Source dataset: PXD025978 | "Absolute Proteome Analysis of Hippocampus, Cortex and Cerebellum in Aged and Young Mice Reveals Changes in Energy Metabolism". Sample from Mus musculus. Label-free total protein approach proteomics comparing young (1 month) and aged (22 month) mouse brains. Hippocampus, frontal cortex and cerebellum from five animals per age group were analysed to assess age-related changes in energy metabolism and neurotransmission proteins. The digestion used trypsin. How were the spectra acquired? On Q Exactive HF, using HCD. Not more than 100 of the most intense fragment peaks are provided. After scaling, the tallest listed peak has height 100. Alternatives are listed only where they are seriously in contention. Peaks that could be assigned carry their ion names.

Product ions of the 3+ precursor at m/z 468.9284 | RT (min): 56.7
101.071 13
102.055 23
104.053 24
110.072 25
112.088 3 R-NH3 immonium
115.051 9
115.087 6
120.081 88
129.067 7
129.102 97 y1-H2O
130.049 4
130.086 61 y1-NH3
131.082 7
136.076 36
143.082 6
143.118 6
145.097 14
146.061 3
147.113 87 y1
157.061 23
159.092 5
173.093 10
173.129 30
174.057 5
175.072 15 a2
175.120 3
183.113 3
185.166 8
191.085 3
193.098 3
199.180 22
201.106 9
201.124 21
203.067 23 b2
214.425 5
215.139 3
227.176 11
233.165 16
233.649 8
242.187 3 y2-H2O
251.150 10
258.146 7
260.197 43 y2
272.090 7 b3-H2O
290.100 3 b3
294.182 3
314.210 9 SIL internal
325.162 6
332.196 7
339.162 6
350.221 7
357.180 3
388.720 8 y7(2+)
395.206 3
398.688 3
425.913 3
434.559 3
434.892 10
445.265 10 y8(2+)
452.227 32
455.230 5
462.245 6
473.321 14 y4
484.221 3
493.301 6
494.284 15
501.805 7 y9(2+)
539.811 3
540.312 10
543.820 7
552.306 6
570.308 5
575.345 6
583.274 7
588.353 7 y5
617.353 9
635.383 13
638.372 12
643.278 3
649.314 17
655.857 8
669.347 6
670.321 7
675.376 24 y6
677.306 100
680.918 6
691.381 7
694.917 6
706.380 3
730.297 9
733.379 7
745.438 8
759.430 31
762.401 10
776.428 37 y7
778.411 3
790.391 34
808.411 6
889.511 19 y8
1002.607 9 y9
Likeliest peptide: SDSILLTSDGRIK (almost certain, 99%)
Modified residues: none
Molecular formula: C59H105N17O22
Calculated mass: 1403.7620 Da
Share of listed intensity explained: 34%
Backbone bonds with an ion: 10 of 12
Taxon: Mus musculus
Residues the ladder does not order: S1-D2, G10-R11